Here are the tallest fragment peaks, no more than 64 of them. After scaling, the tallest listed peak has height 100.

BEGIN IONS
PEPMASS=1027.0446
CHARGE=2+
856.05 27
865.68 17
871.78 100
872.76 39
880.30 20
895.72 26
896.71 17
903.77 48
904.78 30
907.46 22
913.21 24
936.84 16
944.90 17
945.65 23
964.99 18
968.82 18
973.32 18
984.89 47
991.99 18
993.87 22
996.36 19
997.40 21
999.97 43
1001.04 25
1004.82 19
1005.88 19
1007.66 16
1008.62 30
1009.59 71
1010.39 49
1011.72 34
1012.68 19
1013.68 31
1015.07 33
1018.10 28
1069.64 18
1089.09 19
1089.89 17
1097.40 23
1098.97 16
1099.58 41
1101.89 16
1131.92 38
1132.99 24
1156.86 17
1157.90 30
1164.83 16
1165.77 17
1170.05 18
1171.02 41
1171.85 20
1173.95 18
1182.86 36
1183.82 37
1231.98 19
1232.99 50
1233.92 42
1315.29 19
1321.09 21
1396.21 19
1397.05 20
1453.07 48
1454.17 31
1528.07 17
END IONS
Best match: SAAEEIGYTFLPSVLAGLSK [fairly high]
Modified residues: none | Elemental formula: C94H149N21O30 | Calculated monoisotopic mass: 2052.0779 Da | Measured neutral mass: 2052.075 Da | Order not shown by the fragments: S1-I6, G7-Y8, P12-K20
Assignments:
  871.78 y9
  872.76 y9 M+1
  984.89 y10
  1069.64 b10
  1131.92 y11
  1132.99 y11 M+1
  1164.83 b11-18
  1182.86 b11
  1232.99 y12
  1233.92 y12 M+1
  1453.07 y14
  1454.17 y14 M+1

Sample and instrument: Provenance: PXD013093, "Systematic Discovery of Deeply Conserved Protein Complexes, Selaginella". In terms of species, the sample is from Selaginella moellendorffii. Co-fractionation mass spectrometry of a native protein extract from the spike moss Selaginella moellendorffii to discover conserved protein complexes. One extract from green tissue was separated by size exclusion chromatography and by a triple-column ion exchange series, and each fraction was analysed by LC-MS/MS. Experimental condition: run type: fraction series; material: green tissue; extract: native protein extract, size exclusion chromatography; fraction: SEC fraction 20. Protease for the digest: trypsin. The mass spectrometer used for acquisition was Orbitrap Fusion Lumos. Fragments were measured at unit resolution, so match them within 0.5 m/z.